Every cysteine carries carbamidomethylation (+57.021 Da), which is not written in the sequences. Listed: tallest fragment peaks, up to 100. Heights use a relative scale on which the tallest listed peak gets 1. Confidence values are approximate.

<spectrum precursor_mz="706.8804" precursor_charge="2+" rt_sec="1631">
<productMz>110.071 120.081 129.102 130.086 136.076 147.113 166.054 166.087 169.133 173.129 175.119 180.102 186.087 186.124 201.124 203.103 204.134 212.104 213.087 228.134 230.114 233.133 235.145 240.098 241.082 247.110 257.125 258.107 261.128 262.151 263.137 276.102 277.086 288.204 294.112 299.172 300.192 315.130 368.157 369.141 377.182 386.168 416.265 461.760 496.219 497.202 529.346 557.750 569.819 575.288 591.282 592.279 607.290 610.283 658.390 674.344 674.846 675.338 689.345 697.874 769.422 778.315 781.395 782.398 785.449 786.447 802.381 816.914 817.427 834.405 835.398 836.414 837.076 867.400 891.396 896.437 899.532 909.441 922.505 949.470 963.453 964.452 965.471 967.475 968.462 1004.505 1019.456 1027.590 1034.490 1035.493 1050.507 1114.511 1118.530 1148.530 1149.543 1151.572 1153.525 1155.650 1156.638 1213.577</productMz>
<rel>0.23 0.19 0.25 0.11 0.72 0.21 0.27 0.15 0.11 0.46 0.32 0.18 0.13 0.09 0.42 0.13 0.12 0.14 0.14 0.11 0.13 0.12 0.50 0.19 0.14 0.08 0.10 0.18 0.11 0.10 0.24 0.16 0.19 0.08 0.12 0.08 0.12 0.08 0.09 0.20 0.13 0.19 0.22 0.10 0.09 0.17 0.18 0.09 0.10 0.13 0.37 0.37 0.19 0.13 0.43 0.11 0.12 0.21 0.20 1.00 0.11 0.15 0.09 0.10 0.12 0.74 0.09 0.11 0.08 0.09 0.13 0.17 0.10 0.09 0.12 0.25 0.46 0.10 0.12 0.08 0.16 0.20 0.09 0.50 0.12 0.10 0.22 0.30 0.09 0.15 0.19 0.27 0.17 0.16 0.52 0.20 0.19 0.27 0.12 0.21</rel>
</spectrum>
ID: QEQQLQEIQLR (confident, 99%)
PTMs: none
Precursor mass error: +3.0 ppm
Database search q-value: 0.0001
Stretches of unproven order: Q1-E2
Explained peaks:
y1: 175.119
a2: 230.114
b2-H2O: 240.098
b2-NH3: 241.082
b2: 258.107
y2: 288.204
b3-H2O: 368.157
b3-NH3: 369.141
b3: 386.168
y3: 416.265
b4-H2O: 496.219
b4-NH3: 497.202
y4: 529.346
y9-NH3++: 569.819
b5-NH3: 610.283
y5: 658.390
prec-H2O++: 697.874
y6-NH3: 769.422
y6: 786.447
y7: 899.532
y8: 1027.590
y9: 1155.650
Probably co-isolated: SIVM(ox)ANYEETIK, charge 2, m/z 707.35; its peaks: y1 147.113, b2 201.124, b3 300.192, y6 782.398, y7 896.437, y8 967.475, y9 1114.511, y10 1213.577

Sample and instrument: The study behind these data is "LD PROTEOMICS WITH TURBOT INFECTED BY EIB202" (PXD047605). Material from Scophthalmus maximus was analysed. Liver homogenised in sucrose buffer, lipid droplets purified by ultracentrifugation and washing, proteins extracted; 4D label-free LC-MS/MS on Q Exactive HF. Conditions of this sample: material: liver lipid droplets; time: 48 hours post-injection; treatment: PBS injection (control). Digested with trypsin. Spectra from Q Exactive HF, fragmentation method HCD.